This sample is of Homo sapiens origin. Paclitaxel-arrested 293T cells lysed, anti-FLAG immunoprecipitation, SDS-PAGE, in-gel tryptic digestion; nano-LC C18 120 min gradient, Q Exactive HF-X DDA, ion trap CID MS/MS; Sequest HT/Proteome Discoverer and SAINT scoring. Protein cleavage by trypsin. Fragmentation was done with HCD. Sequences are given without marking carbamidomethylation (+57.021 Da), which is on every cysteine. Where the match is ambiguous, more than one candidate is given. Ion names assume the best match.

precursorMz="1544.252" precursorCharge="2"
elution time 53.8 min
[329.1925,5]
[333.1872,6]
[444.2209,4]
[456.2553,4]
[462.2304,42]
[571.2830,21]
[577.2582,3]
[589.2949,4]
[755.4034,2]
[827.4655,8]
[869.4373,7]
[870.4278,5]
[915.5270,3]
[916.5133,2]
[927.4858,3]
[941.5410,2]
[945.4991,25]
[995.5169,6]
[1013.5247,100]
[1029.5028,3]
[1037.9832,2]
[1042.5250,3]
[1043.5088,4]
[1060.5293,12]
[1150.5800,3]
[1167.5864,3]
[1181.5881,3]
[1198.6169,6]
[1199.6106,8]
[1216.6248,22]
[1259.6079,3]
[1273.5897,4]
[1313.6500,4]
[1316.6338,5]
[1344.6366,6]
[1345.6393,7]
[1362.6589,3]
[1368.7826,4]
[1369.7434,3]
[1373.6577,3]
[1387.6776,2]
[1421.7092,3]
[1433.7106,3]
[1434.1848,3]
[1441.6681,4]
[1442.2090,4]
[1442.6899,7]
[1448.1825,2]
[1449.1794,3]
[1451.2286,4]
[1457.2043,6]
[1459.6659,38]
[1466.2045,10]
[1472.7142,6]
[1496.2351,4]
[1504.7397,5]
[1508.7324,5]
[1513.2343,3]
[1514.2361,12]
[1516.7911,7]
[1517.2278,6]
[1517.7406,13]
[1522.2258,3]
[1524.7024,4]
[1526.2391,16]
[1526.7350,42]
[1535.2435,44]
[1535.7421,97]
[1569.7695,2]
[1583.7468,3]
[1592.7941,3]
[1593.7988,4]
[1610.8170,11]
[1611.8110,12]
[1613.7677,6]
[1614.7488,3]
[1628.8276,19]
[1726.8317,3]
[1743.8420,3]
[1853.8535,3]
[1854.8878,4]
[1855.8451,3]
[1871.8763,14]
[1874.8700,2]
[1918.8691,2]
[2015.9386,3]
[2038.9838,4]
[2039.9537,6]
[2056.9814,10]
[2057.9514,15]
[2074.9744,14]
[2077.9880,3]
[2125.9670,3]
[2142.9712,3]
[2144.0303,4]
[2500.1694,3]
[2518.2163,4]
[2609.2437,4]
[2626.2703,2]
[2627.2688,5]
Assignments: y3 (333.1872), y4 (462.2304), y5 (577.2582), y9 (945.4991), y10 (1060.5293), y11 (1216.6248), y15 (1628.8276), y16 (1743.8420), y18 (2074.9744), y18++ (1037.9832), y23++ (1316.6338), y25++ (1451.2286), b4 (456.2553), b5 (571.2830), b9 (1013.5247), b11 (1344.6366), b12 (1459.6659), b16 (1871.8763), b18 (2142.9712), b23 (2626.2703), b23++ (1313.6500), b26++ (1457.2043), y4-H2O (444.2209), y9-H2O (927.4858), y10-H2O (1042.5250), y10-NH3 (1043.5088), y11-H2O (1198.6169), y11-NH3 (1199.6106), y15-H2O (1610.8170), y15-NH3 (1611.8110), y16-NH3 (1726.8317), y17-H2O (1854.8878), y17-NH3 (1855.8451), y18-H2O (2056.9814), y18-NH3 (2057.9514), y22-NH3 (2500.1694), y25-H2O++ (1442.2090), y25-NH3++ (1442.6899), b9-H2O (995.5169), b12-H2O (1441.6681), b16-H2O (1853.8535), b18-NH3 (2125.9670), b23-NH3 (2609.2437), b26-H2O++ (1448.1825), p-H2O++ (1535.2435), p-NH3++ (1535.7421), b11 isotope (1345.6393), b23 isotope (2627.2688)
Proposed peptides:
* GELRDTILDW(ox)EDSLPDRDLALADEASR | 75%
Precursor neutral mass: 3086.489 Da